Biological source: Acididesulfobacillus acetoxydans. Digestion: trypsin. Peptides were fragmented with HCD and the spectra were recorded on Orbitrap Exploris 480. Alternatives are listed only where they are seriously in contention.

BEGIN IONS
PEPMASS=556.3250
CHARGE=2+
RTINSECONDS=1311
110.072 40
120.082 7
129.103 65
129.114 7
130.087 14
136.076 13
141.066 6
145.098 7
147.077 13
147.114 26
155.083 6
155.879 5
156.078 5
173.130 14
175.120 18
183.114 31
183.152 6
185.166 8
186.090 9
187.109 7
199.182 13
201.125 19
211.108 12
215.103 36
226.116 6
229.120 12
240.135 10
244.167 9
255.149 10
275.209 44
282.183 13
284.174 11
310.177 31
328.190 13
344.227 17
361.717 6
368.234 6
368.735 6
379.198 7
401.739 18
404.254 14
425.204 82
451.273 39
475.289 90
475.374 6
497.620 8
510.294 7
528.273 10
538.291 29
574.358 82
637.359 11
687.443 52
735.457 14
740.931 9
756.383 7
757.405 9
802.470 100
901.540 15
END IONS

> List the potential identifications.
  [Gln->pyro-Glu]-QVVDLVAEKK: near certain

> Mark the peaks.
802.470 is y7; 475.289 is y4; 425.204 is b4; 574.358 is y5; 129.103 is y1-H2O; 687.443 is y6; 275.209 is y2; 451.273 is y8²⁺; 215.103 is internal VD; 310.177 is b3; 183.114 is a2; 538.291 is b5; 147.114 is y1; 201.125 is internal DL-CO; 401.739 is y7²⁺; 344.227 is y6²⁺; 901.540 is y8; 130.087 is y1-NH3; 404.254 is y3; 328.190 is internal VDL; 282.183 is a3; 211.108 is b2; 229.120 is internal DL; 637.359 is b6; 510.294 is a5; 187.109 is internal VD-CO

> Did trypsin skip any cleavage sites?
1: after K9.

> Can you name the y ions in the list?
y1, y2, y3, y4, y5, y6, y7 and y8.